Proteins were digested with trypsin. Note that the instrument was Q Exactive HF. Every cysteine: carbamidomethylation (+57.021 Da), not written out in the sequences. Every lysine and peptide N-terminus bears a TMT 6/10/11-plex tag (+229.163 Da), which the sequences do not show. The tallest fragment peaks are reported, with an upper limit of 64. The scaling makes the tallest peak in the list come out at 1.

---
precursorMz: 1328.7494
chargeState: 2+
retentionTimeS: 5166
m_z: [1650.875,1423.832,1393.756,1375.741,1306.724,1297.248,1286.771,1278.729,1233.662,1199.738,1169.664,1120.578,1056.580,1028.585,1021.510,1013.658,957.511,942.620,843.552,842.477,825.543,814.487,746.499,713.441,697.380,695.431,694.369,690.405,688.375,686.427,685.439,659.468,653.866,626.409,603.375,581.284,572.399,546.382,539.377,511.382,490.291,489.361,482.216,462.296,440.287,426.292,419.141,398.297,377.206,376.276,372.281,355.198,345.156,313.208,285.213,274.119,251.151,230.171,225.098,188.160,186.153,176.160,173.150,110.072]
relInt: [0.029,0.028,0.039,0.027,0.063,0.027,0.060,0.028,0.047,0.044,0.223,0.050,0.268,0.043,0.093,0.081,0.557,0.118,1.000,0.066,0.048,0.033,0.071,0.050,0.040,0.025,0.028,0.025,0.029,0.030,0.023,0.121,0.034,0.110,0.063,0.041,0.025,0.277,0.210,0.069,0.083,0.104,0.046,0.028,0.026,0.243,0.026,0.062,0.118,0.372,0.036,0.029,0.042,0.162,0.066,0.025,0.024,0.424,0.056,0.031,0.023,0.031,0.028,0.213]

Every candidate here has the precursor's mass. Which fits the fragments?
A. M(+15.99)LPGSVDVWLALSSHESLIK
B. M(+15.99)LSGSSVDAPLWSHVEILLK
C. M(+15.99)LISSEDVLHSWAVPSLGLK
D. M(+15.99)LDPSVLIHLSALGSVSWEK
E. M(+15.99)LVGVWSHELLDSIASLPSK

C - M(+15.99)LISSEDVLHSWAVPSLGLK. Matched b and y ions per candidate: 4 for A, 4 for B, 18 for C, 3 for D and 3 for E.

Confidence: confident, 99%
Identified fragments: 110.072 -> immonium H; 225.098 -> int. HS; 230.171 -> tag ion; 251.151 -> int. LH; 274.119 -> int. SW; 345.156 -> int. SWA; 355.198 -> int. AVPS; 376.276 -> y1+; 377.206 -> b1+; 419.141 -> int. SSED; 426.292 -> b2-CH4SO+; 462.296 -> a2+; 482.216 -> int. HSWA; 489.361 -> y2+; 490.291 -> b2+; 539.377 -> b3-CH4SO+; 546.382 -> y3+; 603.375 -> b3+; 626.409 -> b4-CH4SO+; 659.468 -> y4+; 690.405 -> b4+; 713.441 -> b5-CH4SO+; 746.499 -> y5+; 825.543 -> y6-H2O+; 843.552 -> y6+; 942.620 -> y7+; 957.511 -> b7-CH4SO+; 1013.658 -> y8+; 1021.510 -> b7+; 1056.580 -> b8-CH4SO+; 1120.578 -> b8+; 1169.664 -> b9-CH4SO+; 1199.738 -> y9+; 1233.662 -> b9+; 1286.771 -> y10+; 1306.724 -> b10-CH4SO+; 1393.756 -> b11-CH4SO+; 1423.832 -> y11+; 1650.875 -> b13-CH4SO+